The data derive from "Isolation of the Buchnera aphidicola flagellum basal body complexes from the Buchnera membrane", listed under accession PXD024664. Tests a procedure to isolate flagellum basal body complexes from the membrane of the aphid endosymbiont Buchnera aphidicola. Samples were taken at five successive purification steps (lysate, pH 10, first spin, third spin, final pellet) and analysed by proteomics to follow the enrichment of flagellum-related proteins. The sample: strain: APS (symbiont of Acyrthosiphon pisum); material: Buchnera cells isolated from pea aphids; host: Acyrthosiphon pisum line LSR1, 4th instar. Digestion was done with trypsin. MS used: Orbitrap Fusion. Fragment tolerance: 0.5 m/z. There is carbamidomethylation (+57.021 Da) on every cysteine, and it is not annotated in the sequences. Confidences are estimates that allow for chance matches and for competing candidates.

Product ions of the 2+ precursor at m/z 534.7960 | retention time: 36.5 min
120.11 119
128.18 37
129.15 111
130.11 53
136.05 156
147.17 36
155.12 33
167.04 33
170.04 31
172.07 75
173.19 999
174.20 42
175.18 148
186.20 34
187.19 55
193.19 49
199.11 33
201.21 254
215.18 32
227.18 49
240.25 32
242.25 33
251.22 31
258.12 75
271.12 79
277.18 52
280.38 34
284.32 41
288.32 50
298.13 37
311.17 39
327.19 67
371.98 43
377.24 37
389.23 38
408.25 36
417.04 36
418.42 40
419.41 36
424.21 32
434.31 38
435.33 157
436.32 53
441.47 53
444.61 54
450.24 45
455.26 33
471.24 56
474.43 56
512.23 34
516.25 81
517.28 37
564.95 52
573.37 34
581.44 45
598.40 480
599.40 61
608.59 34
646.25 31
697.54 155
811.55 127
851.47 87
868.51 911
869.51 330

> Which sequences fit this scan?
SLGNVYFLR
Assignment confidence: firm
Lower-ranked matches: none

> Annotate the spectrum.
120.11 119 immonium F
128.18 37 unknown
129.15 111 unknown
130.11 53 unknown
136.05 156 immonium Y
147.17 36 unknown
155.12 33 unknown
167.04 33 unknown
170.04 31 unknown
172.07 75 unknown
173.19 999 a2
174.20 42 unknown
175.18 148 y1
186.20 34 unknown
187.19 55 unknown
193.19 49 unknown
199.11 33 unknown
201.21 254 b2
215.18 32 unknown
227.18 49 unknown
240.25 32 b3-H2O
242.25 33 unknown
251.22 31 unknown
258.12 75 b3
271.12 79 unknown
277.18 52 unknown
280.38 34 unknown
284.32 41 unknown
288.32 50 y2
298.13 37 unknown
311.17 39 unknown
327.19 67 unknown
371.98 43 unknown
377.24 37 unknown
389.23 38 unknown
408.25 36 unknown
417.04 36 unknown
418.42 40 unknown
419.41 36 unknown
424.21 32 unknown
434.31 38 unknown
435.33 157 y3
436.32 53 y3 iso1
441.47 53 unknown
444.61 54 unknown
450.24 45 unknown
455.26 33 unknown
471.24 56 b5
474.43 56 unknown
512.23 34 unknown
516.25 81 unknown
517.28 37 unknown
564.95 52 unknown
573.37 34 unknown
581.44 45 y4-NH3
598.40 480 y4
599.40 61 y4 iso1
608.59 34 unknown
646.25 31 unknown
697.54 155 y5
811.55 127 y6
851.47 87 y7-NH3
868.51 911 y7
869.51 330 y7 iso1